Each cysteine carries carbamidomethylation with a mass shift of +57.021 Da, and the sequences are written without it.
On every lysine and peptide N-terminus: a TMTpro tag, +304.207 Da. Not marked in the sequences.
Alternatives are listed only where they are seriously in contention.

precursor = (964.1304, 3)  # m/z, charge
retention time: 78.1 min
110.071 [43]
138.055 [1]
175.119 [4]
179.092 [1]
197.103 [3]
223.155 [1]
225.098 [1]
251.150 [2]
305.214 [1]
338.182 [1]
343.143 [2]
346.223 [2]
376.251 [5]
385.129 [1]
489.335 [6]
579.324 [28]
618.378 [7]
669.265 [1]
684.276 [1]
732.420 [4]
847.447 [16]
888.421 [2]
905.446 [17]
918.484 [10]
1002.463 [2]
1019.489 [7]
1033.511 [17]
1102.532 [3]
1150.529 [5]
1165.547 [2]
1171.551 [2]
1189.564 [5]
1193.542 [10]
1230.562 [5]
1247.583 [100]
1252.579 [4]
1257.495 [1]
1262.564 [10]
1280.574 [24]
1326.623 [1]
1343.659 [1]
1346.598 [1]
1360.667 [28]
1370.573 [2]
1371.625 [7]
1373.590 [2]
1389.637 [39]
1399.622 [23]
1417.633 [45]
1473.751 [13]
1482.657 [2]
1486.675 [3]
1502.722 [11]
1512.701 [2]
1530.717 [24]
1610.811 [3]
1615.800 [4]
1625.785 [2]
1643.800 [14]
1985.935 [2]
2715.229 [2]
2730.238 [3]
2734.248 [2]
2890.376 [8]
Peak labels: 110.071 is immonium H, 175.119 is y1, 197.103 is SH-CO internal, 223.155 is HL-CO internal, 225.098 is SH internal, 251.150 is HL internal, 305.214 is whole tag, 338.182 is SHL internal, 343.143 is PMN internal, 376.251 is b1, 385.129 is CSH internal, 489.335 is b2, 579.324 is y5, 618.378 is b3, 669.265 is PMNPND internal, 732.420 is b4, 847.447 is b5, 888.421 is y8-NH3, 905.446 is y8, 918.484 is b6, 1002.463 is y9-NH3, 1019.489 is y9, 1033.511 is b7, 1150.529 is y10, 1165.547 is a8, 1193.542 is b8, 1230.562 is y11-NH3, 1247.583 is y11, 1252.579 is a9, 1262.564 is b9-H2O, 1280.574 is b9, 1360.667 is y12, 1389.637 is a10, 1399.622 is b10-H2O, 1417.633 is b10, 1473.751 is y13, 1502.722 is a11, 1512.701 is b11-H2O, 1530.717 is b11, 1610.811 is y14, 1615.800 is a12, 1625.785 is b12-H2O, 1643.800 is b12, 1985.935 is b15, 2890.376 is precursor
Shortlist:
- ALENDADCSHLLPMNPNDGSLFR (99%)
PTMs: only the fixed ones
Formula: C116[13C]7H193N33[15N]2O41S2
Precursor mass error: -0.6 ppm
Explained intensity: 93%
Protein match: Plastin 1 (Pls1, A0A0G2QC04)
Protein positions: 135-157
Measured neutral mass: 2889.369 Da

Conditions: The sample originates from Rattus norvegicus. Sample conditions: material: hippocampus; time: aged (70 weeks old at start); tmt mix: ethanol gavage and water gavage rats; fraction: 19. Proteolysis was carried out with trypsin. MS instrument: Q Exactive HF.